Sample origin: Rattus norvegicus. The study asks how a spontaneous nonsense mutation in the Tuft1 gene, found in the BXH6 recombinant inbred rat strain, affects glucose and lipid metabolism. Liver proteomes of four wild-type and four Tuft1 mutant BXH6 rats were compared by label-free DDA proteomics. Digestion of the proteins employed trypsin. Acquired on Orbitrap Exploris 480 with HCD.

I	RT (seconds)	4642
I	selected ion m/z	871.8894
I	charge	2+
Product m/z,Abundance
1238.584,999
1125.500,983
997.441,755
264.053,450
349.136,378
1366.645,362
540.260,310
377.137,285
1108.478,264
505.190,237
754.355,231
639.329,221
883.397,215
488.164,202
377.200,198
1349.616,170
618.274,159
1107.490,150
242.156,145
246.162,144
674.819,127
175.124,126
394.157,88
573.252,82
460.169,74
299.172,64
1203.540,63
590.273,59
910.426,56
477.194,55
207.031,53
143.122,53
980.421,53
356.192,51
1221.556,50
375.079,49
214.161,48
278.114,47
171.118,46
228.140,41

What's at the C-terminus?
Arginine (R).

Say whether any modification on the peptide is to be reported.
Yes, record methylthio (MMTS) blocking on C1.

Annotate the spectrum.
377.200 y3 +MAR, 540.260 y4 +Y, 639.329 y5 +V, 754.355 y6 +D, 883.397 y7 +E, 997.441 y8 +N, 1125.500 y9 +Q, 1238.584 y10 +L, 1366.645 y11 +Q, 505.190 b5, 618.274 b6 +L, 980.421 y8-NH3, 1107.490 y9-H2O, 1108.478 y9-NH3, 1221.556 y10-NH3, 1349.616 y11-NH3, 674.819 y11-H2O^2, 488.164 b5-NH3, 477.194 a5, 299.172 int GLQ, 356.192 int LQN

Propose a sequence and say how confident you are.
C[+45.9877]GGLQLQNEDVYMAR
Match probability: 0.99